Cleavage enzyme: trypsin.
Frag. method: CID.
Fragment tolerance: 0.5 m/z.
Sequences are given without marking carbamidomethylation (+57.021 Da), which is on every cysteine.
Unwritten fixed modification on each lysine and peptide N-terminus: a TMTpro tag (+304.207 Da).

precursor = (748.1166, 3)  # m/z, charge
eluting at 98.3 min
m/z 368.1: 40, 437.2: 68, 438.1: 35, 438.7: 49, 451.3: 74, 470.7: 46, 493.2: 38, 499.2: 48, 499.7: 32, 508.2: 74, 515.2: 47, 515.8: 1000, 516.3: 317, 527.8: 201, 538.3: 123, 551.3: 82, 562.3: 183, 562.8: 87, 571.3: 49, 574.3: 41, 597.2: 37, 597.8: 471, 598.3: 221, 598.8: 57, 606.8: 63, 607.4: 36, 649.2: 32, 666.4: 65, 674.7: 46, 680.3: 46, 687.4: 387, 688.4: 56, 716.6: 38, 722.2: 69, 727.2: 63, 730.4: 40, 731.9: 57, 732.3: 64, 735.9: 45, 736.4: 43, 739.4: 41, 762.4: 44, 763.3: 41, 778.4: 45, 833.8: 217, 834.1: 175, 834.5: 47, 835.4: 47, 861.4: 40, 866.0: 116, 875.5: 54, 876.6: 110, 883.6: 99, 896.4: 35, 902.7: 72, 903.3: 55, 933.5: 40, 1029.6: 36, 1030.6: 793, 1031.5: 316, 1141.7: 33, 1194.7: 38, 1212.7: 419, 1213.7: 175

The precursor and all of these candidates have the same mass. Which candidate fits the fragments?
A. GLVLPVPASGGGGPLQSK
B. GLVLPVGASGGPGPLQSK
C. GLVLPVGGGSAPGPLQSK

Pick C, GLVLPVGGGSAPGPLQSK.

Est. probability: 99%
Peak annotations: {"451.3": "y1", "515.8": "y7(2+)", "527.8": "b9(2+)", "538.3": "y2", "551.3": "y8(2+)", "562.3": "b10-H2O(2+)", "571.3": "b10(2+)", "574.3": "b3", "597.8": "b11-H2O(2+)", "666.4": "y3", "687.4": "b4", "688.4": "b4 iso1", "778.4": "y14(2+)", "876.6": "y5", "883.6": "b6", "933.5": "y6", "1030.6": "y7", "1031.5": "y7 iso1", "1141.7": "b10", "1194.7": "b11-H2O", "1212.7": "b11", "1213.7": "b11 iso1"}